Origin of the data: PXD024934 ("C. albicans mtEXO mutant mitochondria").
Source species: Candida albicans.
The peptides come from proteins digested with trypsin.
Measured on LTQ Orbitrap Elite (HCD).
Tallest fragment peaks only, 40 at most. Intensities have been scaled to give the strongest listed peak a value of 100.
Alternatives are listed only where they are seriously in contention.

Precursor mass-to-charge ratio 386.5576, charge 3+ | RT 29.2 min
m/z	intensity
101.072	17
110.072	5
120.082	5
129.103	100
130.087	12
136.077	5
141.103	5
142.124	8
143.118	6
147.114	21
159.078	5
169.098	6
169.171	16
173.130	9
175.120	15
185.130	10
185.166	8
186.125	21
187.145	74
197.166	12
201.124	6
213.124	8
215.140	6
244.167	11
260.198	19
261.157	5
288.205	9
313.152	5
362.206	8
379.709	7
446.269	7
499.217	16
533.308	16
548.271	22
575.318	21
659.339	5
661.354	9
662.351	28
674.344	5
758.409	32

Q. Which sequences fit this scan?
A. TIGKPSQADLK
Probability correct: 99%

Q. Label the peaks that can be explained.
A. 101.072: imm Q | 129.103: y1-H2O | 130.087: y1-NH3 | 147.114: y1 | 187.145: a2 | 215.140: b2 | 244.167: a3 | 260.198: y2 | 313.152: internal PSQ | 379.709: y7^2 | 499.217: internal PSQAD | 661.354: y6 | 758.409: y7

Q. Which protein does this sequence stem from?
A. Trans-hexaprenyltranstransferase (CAALFM_CR00570WA, A0A1D8PRR4), residues 413 to 423.

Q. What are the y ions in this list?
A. y1, y2, y6 and y7.

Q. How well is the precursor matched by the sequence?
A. The computed m/z is 386.5557; the error is therefore +5.0 ppm.